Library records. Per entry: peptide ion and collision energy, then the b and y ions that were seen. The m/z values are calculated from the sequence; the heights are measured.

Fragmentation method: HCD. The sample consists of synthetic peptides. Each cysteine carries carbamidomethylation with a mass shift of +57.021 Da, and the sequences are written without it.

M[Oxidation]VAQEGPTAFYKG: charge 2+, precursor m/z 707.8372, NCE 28
204.134=35.1 = y2
247.111=99.3 = b2
318.148=78.3 = b3
367.198=24.1 = y3
446.207=10.3 = b4
514.266=29.0 = y4
575.249=14.6 = b5
584.785=3.6 = y11++
585.303=13.6 = y5
632.271=4.9 = b6
670.321=5.7 = b12++
686.351=3.0 = y6
783.404=23.5 = y7
840.425=72.3 = y8
901.408=8.1 = b9
969.468=49.4 = y9
1048.477=5.3 = b10
1097.526=35.0 = y10
1168.563=100.0 = y11
1211.540=4.8 = b11
1267.632=5.4 = y12

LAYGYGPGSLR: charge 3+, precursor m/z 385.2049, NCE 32
175.119=100.0 = y1
185.128=7.6 = b2
265.158=27.1 = y5++
288.203=7.2 = y2
375.235=4.7 = y3
405.213=9.0 = b4
432.257=53.3 = y4
529.309=25.6 = y5
586.331=19.3 = y6
625.298=1.8 = b6
749.394=4.3 = y7
806.416=11.2 = y8

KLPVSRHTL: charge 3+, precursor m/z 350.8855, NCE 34
132.102=15.8 = y1
233.150=24.5 = y2
242.186=8.3 = b2
307.174=1.7 = y5++
339.239=0.8 = b3
341.224=0.5 = b6++
356.709=6.3 = y6++
370.208=6.4 = y3
405.235=100.0 = y7++
409.753=3.0 = b7++
461.777=5.8 = y8++
526.310=3.4 = y4
613.342=62.6 = y5
681.441=0.7 = b6
712.410=43.9 = y6
809.463=13.5 = y7

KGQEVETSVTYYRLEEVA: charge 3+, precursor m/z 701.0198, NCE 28
186.124=1.3 = b2
189.123=15.6 = y2
318.166=3.2 = y3
430.211=2.2 = b8++
479.746=2.1 = b9++
521.764=3.4 = y8++
530.269=7.8 = b10++
542.293=7.2 = b5
665.338=3.2 = y11++
671.336=10.8 = b6
716.394=3.0 = y6
771.383=9.1 = b13++
772.384=6.0 = b7
827.925=5.6 = b14++
859.416=9.8 = b8
879.457=11.9 = y7
892.447=20.3 = b15++
956.968=100.0 = b16++
958.468=9.1 = y16++
958.484=9.1 = b9
1006.502=11.3 = b17++
1042.520=10.2 = y8
1059.532=4.3 = b10
1143.568=10.1 = y9

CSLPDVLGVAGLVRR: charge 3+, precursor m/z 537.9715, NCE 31
175.119=2.6 = y1
248.070=11.6 = b2
336.219=0.3 = y6++
361.154=6.5 = b3
414.264=2.4 = y8++
470.806=3.3 = y9++
520.340=12.1 = y10++
577.854=5.9 = y11++
626.380=100.0 = y12++
671.431=1.0 = y6
682.922=19.3 = y13++
719.398=0.4 = b14++
726.438=9.1 = y14++
827.521=0.6 = y8
940.605=0.3 = y9

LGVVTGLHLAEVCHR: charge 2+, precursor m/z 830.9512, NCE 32
171.113=9.3 = b2
175.119=28.5 = y1
270.181=49.1 = b3
312.178=10.6 = y2
369.250=4.3 = b4
470.297=3.4 = b5
472.209=21.0 = y3
511.253=32.8 = y8++
527.319=14.4 = b6
567.795=6.2 = y9++
571.277=28.2 = y4
596.306=18.1 = y10++
640.403=8.7 = b7
646.830=50.1 = y11++
696.364=31.6 = y12++
700.320=26.9 = y5
743.895=1.7 = b14++
745.898=11.0 = y13++
771.357=85.0 = y6
774.409=18.4 = y14++
777.462=31.4 = b8
884.441=80.1 = y7
890.546=16.1 = b9
961.583=7.9 = b10
1021.500=100.0 = y8
1090.625=10.5 = b11
1134.584=23.6 = y9
1189.694=5.3 = b12
1191.605=58.1 = y10
1292.653=64.2 = y11
1349.725=2.6 = b13
1391.721=15.7 = y12
1486.783=4.1 = b14

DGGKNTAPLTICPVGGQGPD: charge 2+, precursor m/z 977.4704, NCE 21
231.098=14.8 = y2
288.119=21.4 = y3
358.172=3.6 = b4
416.178=5.4 = y4
472.215=4.2 = b5
473.199=5.8 = y5
530.221=27.2 = y6
573.263=11.0 = b6
614.803=0.7 = b12++
629.289=1.4 = y7
644.300=100.0 = b7
712.864=1.0 = b14++
726.342=46.4 = y8
741.353=2.4 = b8
741.375=2.4 = b15++
769.885=0.6 = b16++
833.914=8.7 = b17++
854.437=25.7 = b9
862.425=9.5 = b18++
862.935=5.3 = y17++
886.372=79.1 = y9
891.446=4.3 = y18++
910.952=2.2 = b19++
919.957=2.8 = y19++
955.484=9.9 = b10
999.456=8.4 = y10
1068.568=44.7 = b11
1100.504=17.6 = y11
1213.588=1.0 = y12
1228.599=17.2 = b12
1310.641=44.1 = y13
1381.678=3.5 = y14
1424.720=6.0 = b14
1481.742=0.8 = b15
1482.726=0.8 = y15

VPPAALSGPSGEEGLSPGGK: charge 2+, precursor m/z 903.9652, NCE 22
147.113=2.1 = y1
197.128=8.1 = b2
358.208=19.6 = y4
365.218=3.2 = b4
436.255=6.7 = b5
445.241=10.0 = y5
549.340=10.4 = b6
615.346=3.4 = y7
636.372=9.5 = b7
693.393=6.4 = b8
721.860=1.5 = y16++
744.389=1.7 = y8
805.905=100.0 = y18++
873.431=2.5 = y9
930.453=1.6 = y10
1114.537=8.9 = y12
1171.559=12.0 = y13
1258.591=13.9 = y14
1362.690=3.2 = b15
1371.675=5.7 = y15
1442.712=1.8 = y16
1449.722=3.1 = b16
1610.802=4.8 = y18